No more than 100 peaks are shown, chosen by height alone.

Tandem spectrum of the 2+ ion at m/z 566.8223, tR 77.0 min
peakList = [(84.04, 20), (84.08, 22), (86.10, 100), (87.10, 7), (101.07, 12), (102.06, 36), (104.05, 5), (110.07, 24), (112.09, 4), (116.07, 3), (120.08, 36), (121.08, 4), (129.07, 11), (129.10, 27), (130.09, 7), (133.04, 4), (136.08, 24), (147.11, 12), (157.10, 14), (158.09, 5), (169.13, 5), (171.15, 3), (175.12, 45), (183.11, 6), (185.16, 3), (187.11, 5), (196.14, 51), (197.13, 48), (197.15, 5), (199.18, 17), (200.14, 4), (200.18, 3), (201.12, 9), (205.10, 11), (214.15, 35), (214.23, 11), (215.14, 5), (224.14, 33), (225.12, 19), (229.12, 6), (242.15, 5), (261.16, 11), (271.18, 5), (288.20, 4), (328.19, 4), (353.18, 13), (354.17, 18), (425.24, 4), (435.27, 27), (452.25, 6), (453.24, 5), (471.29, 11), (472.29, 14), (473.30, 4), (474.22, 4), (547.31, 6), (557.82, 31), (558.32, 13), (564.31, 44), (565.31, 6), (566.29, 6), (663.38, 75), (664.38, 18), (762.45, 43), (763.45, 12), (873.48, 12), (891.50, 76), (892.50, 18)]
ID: QLEVVEFLR
Conf.: secure
Mods: none | Formula: C52H85N13O15 | Calculated mass: 1131.6288 Da | Matched intensity: 68% | Bonds covered: 7 of 8 | Organism: Dreissena polymorpha | Neutral mass: 1131.630 Da | Residues the ladder does not order: Q1-L2
Annotated peaks: 175.12 = y1, 288.20 = y2, 435.27 = y3, 564.31 = y4, 663.38 = y5, 762.45 = y6, 891.50 = y7, 242.15 = b2, 158.09 = y1-NH3, 271.18 = y2-NH3, 873.48 = y7-H2O, 224.14 = b2-H2O, 225.12 = b2-NH3, 353.18 = b3-H2O, 354.17 = b3-NH3, 452.25 = b4-H2O, 453.24 = b4-NH3, 101.07 = a1, 214.15 = a2, 557.82 = precursor-H2O 2+, 201.12 = int. EV-CO, 229.12 = int. EV, 328.19 = int. EVV, 84.04 = E-H2O immonium, 86.10 = L/I immonium, 102.06 = E immonium, 112.09 = R-NH3 immonium, 120.08 = F immonium, 87.10 = L/I immonium iso1, 121.08 = F immonium iso1, 558.32 = precursor-H2O 2+ iso1, 565.31 = y4 iso1, 664.38 = y5 iso1, 763.45 = y6 iso1, 892.50 = y7 iso1

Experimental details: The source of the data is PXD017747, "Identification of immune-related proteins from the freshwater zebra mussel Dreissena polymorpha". Organism: Dreissena polymorpha. Proteins were proteolysed with trypsin. Run on Q Exactive HF.